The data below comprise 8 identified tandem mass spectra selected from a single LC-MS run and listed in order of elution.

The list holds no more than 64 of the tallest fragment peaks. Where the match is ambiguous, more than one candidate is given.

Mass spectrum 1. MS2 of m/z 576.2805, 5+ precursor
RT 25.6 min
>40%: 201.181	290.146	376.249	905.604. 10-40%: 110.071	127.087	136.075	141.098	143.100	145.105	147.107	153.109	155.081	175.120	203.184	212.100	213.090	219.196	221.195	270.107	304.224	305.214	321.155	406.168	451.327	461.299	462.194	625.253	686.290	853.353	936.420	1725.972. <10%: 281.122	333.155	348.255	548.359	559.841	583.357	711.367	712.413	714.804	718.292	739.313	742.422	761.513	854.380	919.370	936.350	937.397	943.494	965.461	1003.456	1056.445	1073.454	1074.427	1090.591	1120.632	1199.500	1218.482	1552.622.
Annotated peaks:
- 175.120: y(1)+
- 290.146: y(2)+
- 462.194: y(4)+
- 625.253: y(5)+
- 739.313: y(6)+
- 853.353: y(8)+
- 718.292: y(14)++
- 376.249: b(1)+
- 905.604: b(3)+
- 686.290: y(14)-CH4SO++
- 348.255: a(1)+
- 127.087: internal GP-CO
- 155.081: internal GP
- 270.107: internal PDG
- 110.071: Imm-H
- 136.075: Imm-Y
- 305.214: tag ion
Interpretation: (itraq8)-APK(itraq8)PDGPGGGPGGSHM(ox)GGNYGDDR
Probability: 0.90

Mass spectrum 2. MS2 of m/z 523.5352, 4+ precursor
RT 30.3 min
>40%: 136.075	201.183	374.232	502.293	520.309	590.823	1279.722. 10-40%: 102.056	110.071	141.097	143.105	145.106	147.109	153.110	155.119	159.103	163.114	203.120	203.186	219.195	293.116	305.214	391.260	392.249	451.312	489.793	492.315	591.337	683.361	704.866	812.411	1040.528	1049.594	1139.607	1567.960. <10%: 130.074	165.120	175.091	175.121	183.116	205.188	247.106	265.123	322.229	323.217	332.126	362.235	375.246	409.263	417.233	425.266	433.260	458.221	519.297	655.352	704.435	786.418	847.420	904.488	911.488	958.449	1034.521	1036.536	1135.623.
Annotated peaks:
- 451.312: y(1)+
- 425.266: y(4)++
- 489.793: y(5)++
- 1049.594: y(6)+
- 590.823: y(7)++
- 1279.722: y(8)+
- 704.866: y(9)++
- 786.418: y(10)++
- 392.249: b(1)+
- 520.309: b(2)+
- 683.361: b(3)+
- 812.411: b(4)+
- 911.488: b(5)+
- 704.435: y(3)-NH3+
- 502.293: b(2)-H2O+
- 492.315: a(2)+
- 293.116: internal YE
- 332.126: internal MAE
- 102.056: Imm-E
- 136.075: Imm-Y
- 305.214: tag ion
Interpretation: (itraq8)-SQYEVMAEQNRK(itraq8)
Probability: 0.99

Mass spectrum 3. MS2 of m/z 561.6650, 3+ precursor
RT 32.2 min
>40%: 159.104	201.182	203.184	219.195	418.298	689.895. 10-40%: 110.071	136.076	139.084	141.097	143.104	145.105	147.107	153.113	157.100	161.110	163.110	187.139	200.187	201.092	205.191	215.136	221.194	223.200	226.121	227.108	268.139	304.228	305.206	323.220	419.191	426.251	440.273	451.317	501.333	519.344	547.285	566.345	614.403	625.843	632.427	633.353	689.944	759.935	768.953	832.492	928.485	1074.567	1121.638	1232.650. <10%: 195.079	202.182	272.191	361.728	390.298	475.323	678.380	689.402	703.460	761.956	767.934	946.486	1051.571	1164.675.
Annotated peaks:
- 451.317: y(1)+
- 566.345: y(2)+
- 361.728: y(3)++
- 426.251: y(4)++
- 1051.571: y(6)+
- 1164.675: y(7)+
- 633.353: y(8)++
- 418.298: b(1)+
- 519.344: b(2)+
- 632.427: b(3)+
- 703.460: b(4)+
- 832.492: b(5)+
- 501.333: b(2)-H2O+
- 390.298: a(1)+
Interpretation: (itraq8)-LTIAEERDK(itraq8)
Probability: 0.99

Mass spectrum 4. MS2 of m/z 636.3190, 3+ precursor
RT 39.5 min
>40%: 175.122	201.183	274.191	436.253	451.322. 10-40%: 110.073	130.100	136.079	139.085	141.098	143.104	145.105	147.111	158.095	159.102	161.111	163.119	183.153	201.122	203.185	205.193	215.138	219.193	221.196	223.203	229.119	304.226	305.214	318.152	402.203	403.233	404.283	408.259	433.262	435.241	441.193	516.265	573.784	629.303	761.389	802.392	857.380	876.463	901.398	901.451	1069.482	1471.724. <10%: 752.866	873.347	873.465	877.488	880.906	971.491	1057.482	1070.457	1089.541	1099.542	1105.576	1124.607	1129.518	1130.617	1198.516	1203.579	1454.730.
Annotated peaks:
- 175.122: y(1)+
- 274.191: y(2)+
- 403.233: y(3)+
- 402.203: y(6)++
- 516.265: y(8)++
- 573.784: y(9)++
- 1471.724: y(12)+
- 436.253: b(1)+
- 876.463: b(5)+
- 752.866: b(10)++
- 158.095: y(1)-NH3+
- 629.303: y(5)-H2O+
- 901.398: y(7)-NH3+
- 1129.518: y(9)-NH3+
- 408.259: a(1)+
- 305.214: tag ion
Interpretation: (itraq8)-MPLDDLDREDEVR
Probability: 0.99

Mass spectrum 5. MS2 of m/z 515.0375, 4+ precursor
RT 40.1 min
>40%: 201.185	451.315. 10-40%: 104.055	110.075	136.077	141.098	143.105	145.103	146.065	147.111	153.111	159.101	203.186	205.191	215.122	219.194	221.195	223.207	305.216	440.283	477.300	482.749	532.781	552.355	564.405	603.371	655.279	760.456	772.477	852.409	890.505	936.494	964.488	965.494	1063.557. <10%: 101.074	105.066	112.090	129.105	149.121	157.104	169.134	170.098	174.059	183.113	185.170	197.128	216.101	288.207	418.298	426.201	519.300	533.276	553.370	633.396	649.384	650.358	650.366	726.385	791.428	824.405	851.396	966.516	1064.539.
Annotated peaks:
- 451.315: y(1)+
- 174.059: b(1)+
- 655.279: b(5)+
- 851.396: b(7)+
- 426.201: b(7)++
- 964.488: b(8)+
- 482.749: b(8)++
- 1063.557: b(9)+
- 649.384: y(3)-NH3+
- 146.065: a(1)+
- 936.494: a(8)+
- 104.055: Imm-M
Interpretation: (ac)-MMGHRPVLVLSQNTK(itraq8)
Probability: 0.90

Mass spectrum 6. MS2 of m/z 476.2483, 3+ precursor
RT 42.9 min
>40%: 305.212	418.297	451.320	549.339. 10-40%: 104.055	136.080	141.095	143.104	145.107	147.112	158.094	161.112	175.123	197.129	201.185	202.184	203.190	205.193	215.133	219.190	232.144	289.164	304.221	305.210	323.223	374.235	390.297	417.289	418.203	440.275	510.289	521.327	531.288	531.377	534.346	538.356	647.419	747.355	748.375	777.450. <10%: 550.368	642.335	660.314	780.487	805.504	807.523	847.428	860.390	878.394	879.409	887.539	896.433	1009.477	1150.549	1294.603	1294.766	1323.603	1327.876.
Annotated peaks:
- 289.164: y(2)+
- 418.203: y(3)+
- 531.288: y(4)+
- 747.355: y(6)+
- 878.394: y(7)+
- 418.297: b(1)+
- 549.339: b(2)+
- 158.094: y(1)-NH3+
- 860.390: y(7)-H2O+
- 390.297: a(1)+
- 104.055: Imm-M
- 305.212: tag ion
Interpretation: (itraq8)-LMMSELENR
Probability: 0.99

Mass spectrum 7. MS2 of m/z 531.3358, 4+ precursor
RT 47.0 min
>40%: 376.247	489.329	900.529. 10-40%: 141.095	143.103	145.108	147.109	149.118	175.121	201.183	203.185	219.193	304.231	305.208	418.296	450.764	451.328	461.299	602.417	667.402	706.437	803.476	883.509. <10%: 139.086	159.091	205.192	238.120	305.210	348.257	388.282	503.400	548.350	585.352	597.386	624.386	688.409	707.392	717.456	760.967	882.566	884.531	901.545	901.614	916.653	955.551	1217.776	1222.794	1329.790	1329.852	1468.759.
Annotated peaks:
- 175.121: y(1)+
- 548.350: y(4)+
- 706.437: y(6)+
- 803.476: y(7)+
- 900.529: y(8)+
- 450.764: y(8)++
- 717.456: y(10)++
- 760.967: y(11)++
- 376.247: b(1)+
- 489.329: b(2)+
- 602.417: b(3)+
- 1222.794: b(6)+
- 688.409: y(6)-H2O+
- 883.509: y(8)-NH3+
- 348.257: a(1)+
- 305.210: tag ion
Interpretation: (itraq8)-AILSTK(itraq8)PPGTFLLR
Probability: 0.99

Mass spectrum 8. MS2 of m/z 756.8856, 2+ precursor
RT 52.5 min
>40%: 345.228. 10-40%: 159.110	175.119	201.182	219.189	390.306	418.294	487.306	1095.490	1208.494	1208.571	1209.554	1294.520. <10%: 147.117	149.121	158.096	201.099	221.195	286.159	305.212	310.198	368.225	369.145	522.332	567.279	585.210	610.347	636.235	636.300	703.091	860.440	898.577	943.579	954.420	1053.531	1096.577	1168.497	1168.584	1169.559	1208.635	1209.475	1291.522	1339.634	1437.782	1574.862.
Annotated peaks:
- 175.119: y(1)+
- 345.228: y(3)+
- 1095.490: y(9)+
- 418.294: b(1)+
- 1053.531: b(6)+
- 158.096: y(1)-NH3+
- 1208.571: b(8)-NH3+
- 390.306: a(1)+
Interpretation: (itraq8)-IC(mmts)SWNVDGLR
Probability: 0.85

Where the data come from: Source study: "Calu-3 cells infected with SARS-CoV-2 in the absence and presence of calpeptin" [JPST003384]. The sample derives from Homo sapiens. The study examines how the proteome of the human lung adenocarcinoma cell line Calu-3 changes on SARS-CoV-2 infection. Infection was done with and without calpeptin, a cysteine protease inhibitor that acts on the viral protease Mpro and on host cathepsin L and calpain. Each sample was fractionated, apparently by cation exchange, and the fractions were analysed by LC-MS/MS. Experimental condition: strain: Calu-3; material: cells. Proteins were cut into peptides with trypsin. Tandem mass spectra were obtained on TripleTOF 5600.